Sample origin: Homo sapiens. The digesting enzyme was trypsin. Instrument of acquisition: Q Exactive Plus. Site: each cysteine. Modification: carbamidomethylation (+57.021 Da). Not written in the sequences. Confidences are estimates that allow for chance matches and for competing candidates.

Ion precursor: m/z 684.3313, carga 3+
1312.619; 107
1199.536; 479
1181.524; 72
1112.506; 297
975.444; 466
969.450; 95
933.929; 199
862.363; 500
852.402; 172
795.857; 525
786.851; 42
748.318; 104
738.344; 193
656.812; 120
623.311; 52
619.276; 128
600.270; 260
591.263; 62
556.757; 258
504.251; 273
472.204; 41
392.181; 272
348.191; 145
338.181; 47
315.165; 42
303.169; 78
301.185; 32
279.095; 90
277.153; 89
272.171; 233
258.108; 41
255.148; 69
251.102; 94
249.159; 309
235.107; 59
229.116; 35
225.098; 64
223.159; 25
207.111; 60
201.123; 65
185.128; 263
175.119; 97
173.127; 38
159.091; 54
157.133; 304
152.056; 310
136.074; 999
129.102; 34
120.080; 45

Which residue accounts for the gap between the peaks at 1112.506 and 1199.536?
The residue matching the gap of 87.030 is serine (S), residue mass 87.032.

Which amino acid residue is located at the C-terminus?
Arginine (R)

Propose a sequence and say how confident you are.
1) LAYIDYLSHLNEDNNTR (confident, 99%)

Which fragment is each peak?
mz,ion
136.074,immonium Y
157.133,a2
173.127,LS-CO internal
175.119,y1
185.128,b2
201.123,LS internal
207.111,AY-CO internal
225.098,SH internal
229.116,ID internal
235.107,AY internal
249.159,YI-CO internal
251.102,DY-CO internal
277.153,YI internal
279.095,DY internal
338.181,LSH internal
348.191,b3
392.181,YID internal
472.204,LNED internal
504.251,y4
556.757,y9++
591.263,y10-H2O++
600.270,y10++
619.276,y5
656.812,y11++
738.344,y12++
748.318,y6
786.851,y13-H2O++
795.857,y13++
852.402,y14++
862.363,y7
933.929,y15++
969.450,y16++
975.444,y8
1112.506,y9
1181.524,y10-H2O
1199.536,y10
1312.619,y11